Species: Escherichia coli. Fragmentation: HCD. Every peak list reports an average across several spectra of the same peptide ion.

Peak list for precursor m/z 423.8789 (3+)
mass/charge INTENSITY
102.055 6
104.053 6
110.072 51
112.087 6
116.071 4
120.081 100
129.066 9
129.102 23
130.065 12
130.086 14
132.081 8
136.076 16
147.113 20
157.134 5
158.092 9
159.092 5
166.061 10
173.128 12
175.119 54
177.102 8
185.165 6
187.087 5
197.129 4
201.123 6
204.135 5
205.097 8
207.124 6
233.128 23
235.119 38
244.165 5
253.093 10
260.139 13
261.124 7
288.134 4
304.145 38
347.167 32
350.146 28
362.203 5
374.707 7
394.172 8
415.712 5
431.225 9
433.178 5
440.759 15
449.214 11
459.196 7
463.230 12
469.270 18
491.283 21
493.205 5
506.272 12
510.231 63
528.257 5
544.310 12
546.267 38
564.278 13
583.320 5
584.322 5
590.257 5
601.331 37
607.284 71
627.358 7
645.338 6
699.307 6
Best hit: PHDLTVPYGDR, confident
Protein: Valine--tRNA ligase (valS, P07118) | Species: Escherichia coli | Order not shown by the fragments: P1-H2, G9-D10
Fragment assignments:
- 110.072: immonium H
- 112.087: immonium R-NH3
- 136.076: immonium Y
- 158.092: y1-NH3
- 173.128: internal TV-CO
- 175.119: y1
- 197.129: internal VP
- 201.123: internal TV
- 207.124: a2
- 233.128: internal PY-CO
- 235.119: b2
- 253.093: internal HD
- 261.124: internal PY
- 304.145: y5²⁺
- 347.167: y3
- 350.146: b3
- 433.178: internal PYGD
- 463.230: b4
- 493.205: y4-NH3
- 510.231: y4
- 546.267: b5-H2O
- 564.278: b5
- 590.257: y5-NH3
- 607.284: y5
- 645.338: b6-H2O